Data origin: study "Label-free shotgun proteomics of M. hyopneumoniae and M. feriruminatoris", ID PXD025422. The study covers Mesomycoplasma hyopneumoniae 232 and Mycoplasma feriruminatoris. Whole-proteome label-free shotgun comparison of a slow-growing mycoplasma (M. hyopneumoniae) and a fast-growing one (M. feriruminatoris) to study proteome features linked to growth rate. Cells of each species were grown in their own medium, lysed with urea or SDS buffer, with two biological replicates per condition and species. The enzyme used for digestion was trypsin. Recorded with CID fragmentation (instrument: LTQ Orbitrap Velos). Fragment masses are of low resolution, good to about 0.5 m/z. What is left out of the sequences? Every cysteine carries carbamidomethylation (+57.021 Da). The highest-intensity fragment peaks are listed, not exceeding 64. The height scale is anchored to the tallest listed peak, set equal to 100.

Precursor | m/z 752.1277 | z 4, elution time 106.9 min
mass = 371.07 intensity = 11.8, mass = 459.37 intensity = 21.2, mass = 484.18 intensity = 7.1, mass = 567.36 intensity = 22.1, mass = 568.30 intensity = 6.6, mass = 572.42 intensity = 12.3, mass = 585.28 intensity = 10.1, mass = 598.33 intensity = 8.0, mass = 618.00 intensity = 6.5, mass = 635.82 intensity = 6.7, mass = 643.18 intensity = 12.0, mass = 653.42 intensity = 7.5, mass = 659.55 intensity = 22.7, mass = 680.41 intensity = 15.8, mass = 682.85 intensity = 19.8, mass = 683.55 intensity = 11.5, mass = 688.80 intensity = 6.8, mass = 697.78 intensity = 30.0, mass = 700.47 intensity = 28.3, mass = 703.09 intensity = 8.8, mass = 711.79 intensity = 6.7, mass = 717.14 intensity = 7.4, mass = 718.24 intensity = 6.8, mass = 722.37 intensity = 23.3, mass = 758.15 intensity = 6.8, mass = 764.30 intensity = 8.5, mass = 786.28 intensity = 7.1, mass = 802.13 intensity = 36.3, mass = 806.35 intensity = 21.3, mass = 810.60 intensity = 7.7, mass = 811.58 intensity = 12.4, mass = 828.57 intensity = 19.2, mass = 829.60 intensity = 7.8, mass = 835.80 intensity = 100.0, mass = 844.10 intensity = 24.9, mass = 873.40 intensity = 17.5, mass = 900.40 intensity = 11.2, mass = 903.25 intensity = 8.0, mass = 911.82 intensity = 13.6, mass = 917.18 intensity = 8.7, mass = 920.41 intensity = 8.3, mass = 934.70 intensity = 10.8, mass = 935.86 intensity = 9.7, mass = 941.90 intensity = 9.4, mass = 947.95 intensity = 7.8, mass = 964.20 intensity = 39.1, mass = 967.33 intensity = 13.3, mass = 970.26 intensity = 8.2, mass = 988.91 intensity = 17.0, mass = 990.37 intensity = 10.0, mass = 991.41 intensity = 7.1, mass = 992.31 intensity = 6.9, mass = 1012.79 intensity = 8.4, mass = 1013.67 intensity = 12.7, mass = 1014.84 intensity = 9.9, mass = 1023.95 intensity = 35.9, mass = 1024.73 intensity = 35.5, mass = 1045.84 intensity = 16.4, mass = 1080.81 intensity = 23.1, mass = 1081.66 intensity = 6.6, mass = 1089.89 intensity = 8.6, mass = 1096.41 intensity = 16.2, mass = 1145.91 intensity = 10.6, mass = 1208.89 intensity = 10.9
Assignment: not identified
Neutral mass: 3004.482 Da